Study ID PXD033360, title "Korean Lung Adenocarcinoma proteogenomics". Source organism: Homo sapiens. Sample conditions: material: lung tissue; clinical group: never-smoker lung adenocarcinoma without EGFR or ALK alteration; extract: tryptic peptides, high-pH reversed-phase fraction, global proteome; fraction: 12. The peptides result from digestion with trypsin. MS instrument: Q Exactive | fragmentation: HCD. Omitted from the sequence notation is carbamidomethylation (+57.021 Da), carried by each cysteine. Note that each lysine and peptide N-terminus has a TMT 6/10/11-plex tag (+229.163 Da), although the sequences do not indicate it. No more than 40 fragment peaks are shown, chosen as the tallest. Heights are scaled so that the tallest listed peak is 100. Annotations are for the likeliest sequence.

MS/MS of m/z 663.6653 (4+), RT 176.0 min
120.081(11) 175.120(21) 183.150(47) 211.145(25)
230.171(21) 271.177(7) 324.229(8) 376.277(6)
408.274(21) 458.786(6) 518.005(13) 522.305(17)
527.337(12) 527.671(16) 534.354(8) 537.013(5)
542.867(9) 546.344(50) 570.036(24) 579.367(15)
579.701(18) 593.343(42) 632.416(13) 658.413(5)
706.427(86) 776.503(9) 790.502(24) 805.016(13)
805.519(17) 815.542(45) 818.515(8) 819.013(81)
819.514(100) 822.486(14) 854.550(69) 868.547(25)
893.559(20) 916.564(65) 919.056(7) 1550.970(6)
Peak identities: 175.120: y1 +R, 522.305: y4 +SFL, 593.343: y5 +A, 706.427: y6 +L, 819.514: y7 +I, 916.564: y8 +P, 458.786: y8++, 919.056: y17++, 815.542: b3 +KID, 408.274: b3++, 542.867: b5++ +LR, 790.502: b10++, 527.337: b10+++, 819.013: b11++ +G, 546.344: b11+++, 868.547: b12++ +V, 579.367: b12+++, 271.177: y2-NH3, 534.354: b5-NH3++, 632.416: b7-NH3++, 183.150: internal-PI-CO, 211.145: internal-PI, 324.229: internal-PIL, 120.081: imm F, 230.171: whole tag, 527.671: b10+++ iso1, 579.701: b12+++ iso1
Candidate: KIDLRPVLGEGVPILASFLR
Confidence in the match: secure, 99%
Next best: nothing close
Modifications: only the fixed ones; Calculated mass: 2650.6304 Da; Bond coverage: 10 of 19; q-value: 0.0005; Cleavage: one end was not made by the enzyme; Residues the ladder does not order: K1-D3, L4-R5, P6-E10, S17-L19